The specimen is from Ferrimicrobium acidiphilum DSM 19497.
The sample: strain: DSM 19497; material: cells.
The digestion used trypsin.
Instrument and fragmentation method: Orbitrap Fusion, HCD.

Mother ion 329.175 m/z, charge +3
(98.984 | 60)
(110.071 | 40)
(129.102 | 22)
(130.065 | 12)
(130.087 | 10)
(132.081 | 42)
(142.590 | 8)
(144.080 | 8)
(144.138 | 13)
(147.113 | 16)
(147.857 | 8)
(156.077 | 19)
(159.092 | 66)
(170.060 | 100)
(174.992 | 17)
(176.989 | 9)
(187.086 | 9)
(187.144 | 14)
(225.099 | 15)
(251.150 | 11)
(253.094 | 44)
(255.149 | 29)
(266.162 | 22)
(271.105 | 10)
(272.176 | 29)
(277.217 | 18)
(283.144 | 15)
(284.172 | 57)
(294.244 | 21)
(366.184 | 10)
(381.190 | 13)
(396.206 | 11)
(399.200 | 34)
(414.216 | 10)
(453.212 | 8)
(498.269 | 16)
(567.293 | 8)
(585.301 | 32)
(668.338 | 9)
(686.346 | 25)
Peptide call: WITSVDHK
P(correct): 99%
PTMs: none
Bonds covered: 6 of 7
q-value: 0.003
Peak identities: immonium W 159.092, y2 284.172, immonium H 110.071, y3 399.200, y5 585.301, a2 272.176, y6 686.346, y2-18 266.162, y1-18 129.102, y1 147.113, y4 498.269, y3-18 381.190, y1-17 130.087, y6-18 668.338, y2^2 142.590, y5-18 567.293